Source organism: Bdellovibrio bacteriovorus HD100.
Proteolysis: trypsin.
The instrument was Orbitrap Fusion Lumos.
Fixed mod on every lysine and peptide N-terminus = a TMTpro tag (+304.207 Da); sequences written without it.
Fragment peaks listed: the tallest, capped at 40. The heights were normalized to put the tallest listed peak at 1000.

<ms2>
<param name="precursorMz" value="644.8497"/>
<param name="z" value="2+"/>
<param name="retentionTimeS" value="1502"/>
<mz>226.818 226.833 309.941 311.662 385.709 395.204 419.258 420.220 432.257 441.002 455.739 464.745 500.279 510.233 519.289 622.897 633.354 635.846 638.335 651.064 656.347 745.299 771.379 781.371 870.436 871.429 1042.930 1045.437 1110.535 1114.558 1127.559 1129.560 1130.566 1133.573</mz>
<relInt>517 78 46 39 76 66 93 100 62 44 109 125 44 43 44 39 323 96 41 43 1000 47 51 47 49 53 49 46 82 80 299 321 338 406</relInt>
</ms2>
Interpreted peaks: 656.347 y6+, 633.354 b3+, 464.745 b6++, 455.739 b6-H2O++, 420.220 b5-H2O++, 635.846 precursor-H2O++, 419.258 b1+, 385.709 b4++, 395.204 int. HSAV, 432.257 y4+, 771.379 y7+, 870.436 y8+, 519.289 y5+, 638.335 y6-H2O+
Interpretation: NVDHSAVSR
Probability: 99%
Competing matches: n/a
Precursor mass error: -0.6 ppm
Intensity explained: 46%
Backbone bonds with an ion: 6 of 8
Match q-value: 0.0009
Organism: Bdellovibrio bacteriovorus
Residues whose order the peaks leave open: V7-R9